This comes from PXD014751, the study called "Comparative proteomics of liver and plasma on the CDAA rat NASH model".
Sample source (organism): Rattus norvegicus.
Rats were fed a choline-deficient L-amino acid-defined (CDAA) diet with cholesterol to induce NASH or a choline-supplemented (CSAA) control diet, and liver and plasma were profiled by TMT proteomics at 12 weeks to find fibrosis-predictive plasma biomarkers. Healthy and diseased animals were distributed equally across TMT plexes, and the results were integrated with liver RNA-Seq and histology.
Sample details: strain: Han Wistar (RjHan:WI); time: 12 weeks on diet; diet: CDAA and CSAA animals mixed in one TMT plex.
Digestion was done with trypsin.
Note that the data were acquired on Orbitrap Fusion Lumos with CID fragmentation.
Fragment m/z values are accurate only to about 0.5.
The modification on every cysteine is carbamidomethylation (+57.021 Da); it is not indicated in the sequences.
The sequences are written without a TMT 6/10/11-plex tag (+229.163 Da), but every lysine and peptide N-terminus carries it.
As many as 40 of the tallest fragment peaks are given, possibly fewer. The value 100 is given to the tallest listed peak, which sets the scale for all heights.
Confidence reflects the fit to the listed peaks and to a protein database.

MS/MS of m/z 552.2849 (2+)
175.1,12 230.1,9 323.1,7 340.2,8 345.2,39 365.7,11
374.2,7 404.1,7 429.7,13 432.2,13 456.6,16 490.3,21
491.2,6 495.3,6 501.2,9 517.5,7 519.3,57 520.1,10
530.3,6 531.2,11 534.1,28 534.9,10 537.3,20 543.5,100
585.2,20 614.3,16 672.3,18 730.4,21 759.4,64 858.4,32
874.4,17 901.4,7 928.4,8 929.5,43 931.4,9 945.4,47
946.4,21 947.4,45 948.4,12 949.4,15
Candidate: DSSPNQAR
Match confidence: secure, 99%
Close rivals: nothing close
Precursor error: -1.6 ppm
Intensity explained: 56%
Backbone bonds with an ion: 6 of 7
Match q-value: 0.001
From protein: Polypyrimidine tract-binding protein 1 (Ptbp1, Q00438)
Position in protein: 138-145
Organism: Rattus norvegicus
Observed mass: 1102.555 Da
Specificity: one end was not made by the enzyme
Order taken from the database: P4-N5
Peaks accounted for: 175.1 [y1], 345.2 [b1], 374.2 [y3], 404.1 [a2], 432.2 [b2], 501.2 [b3-H2O], 519.3 [b3], 520.1 [b3 M+1], 543.5 [prec-H2O^2], 585.2 [y5], 672.3 [y6], 730.4 [b5], 759.4 [y7], 858.4 [b6], 901.4 [a7], 929.5 [b7]